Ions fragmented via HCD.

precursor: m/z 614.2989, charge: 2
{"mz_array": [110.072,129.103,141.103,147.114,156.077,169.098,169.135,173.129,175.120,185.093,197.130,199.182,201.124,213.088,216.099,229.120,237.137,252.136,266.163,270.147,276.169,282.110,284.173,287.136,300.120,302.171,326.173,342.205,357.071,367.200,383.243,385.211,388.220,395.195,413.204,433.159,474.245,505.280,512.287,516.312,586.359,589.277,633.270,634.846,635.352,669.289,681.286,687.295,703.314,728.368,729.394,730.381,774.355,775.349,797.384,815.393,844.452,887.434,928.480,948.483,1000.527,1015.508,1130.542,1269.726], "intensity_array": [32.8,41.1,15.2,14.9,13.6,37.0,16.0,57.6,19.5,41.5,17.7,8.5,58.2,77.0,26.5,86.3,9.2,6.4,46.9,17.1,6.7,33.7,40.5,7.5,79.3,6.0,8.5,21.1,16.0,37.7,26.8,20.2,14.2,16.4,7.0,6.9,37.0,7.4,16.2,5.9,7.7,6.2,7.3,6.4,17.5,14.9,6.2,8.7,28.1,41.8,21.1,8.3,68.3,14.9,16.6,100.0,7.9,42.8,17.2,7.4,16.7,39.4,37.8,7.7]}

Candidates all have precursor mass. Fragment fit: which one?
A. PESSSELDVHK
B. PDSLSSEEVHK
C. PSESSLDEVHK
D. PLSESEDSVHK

The answer is B, PDSLSSEEVHK.

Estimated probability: 99%
Peak labels: y_1 (147.114); y_2 (284.173); y_3 (383.243); y_4 (512.287); y_6 (728.368); y_7 (815.393); y_8 (928.480); y_9 (1015.508); y_10 (1130.542); b_2 (213.088); b_3 (300.120); b_4 (413.204); y_1-18 (129.103); y_2-18 (266.163); y_7-18 (797.384); b_3-18 (282.110); b_4-18 (395.195); a_2 (185.093); a_4 (385.211); int. SSEE (433.159); H immonium (110.072)